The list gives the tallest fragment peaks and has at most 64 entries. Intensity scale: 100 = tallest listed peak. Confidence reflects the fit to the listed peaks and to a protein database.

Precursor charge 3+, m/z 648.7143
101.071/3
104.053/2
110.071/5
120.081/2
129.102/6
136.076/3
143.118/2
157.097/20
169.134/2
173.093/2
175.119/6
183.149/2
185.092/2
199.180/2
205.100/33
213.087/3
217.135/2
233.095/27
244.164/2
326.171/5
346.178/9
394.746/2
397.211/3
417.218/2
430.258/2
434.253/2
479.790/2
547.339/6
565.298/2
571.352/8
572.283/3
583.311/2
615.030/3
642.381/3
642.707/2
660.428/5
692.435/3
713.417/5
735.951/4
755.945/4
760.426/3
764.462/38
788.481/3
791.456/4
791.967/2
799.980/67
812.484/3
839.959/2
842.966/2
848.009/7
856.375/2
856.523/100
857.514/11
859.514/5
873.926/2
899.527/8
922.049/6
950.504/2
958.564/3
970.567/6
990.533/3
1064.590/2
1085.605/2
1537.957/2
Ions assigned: 175.119 y1 +R | 434.253 y3 +MK | 547.339 y4 +L | 660.428 y5 +L | 788.481 y6 +Q | 394.746 y6^2 | 859.514 y7 +A | 430.258 y7^2 | 479.790 y8^2 +V | 692.435 y12^2 | 735.951 y13^2 +S | 764.462 y14^2 +G | 799.980 y15^2 +A | 856.523 y16^2 +L | 571.352 y16^3 | 922.049 y17^2 +M | 615.030 y17^3 | 233.095 b2 +TM | 346.178 b3 +L | 417.218 b4 +A | 1085.605 b11 | 755.945 b15^2 | 791.456 y15-17^2 | 848.009 y16-17^2 | 205.100 a2 | 642.707 p-18^3 | 129.102 internal-GV-28 | 157.097 internal-GV | 101.071 imm(Q) | 104.053 imm(M)
Possible identities: {"TMLAGSLRGVVAQLLMKR": "possible", "TMLAGSIRGVVAQLLMKR": "possible"}

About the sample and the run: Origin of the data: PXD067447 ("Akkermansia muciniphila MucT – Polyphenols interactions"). The sample was sourced from Akkermansia muciniphila ATCC BAA-835. The study examines how the gut bacterium Akkermansia muciniphila MucT adapts at the proteome level to dietary proanthocyanidins, with attention to iron acquisition and xenosiderophore uptake. Cultures were grown in basal medium with cranberry PACs, grape skin PACs, urolithin A or a vehicle control, in triplicate, and harvested after 12 and 21 hours. Sample details: strain: MucT (ATCC BAA-835); material: cells; medium: basal medium; treatment: vehicle control; time: 21 h. Enzyme used for proteolysis: trypsin. These are HCD spectra acquired on Orbitrap Exploris 480.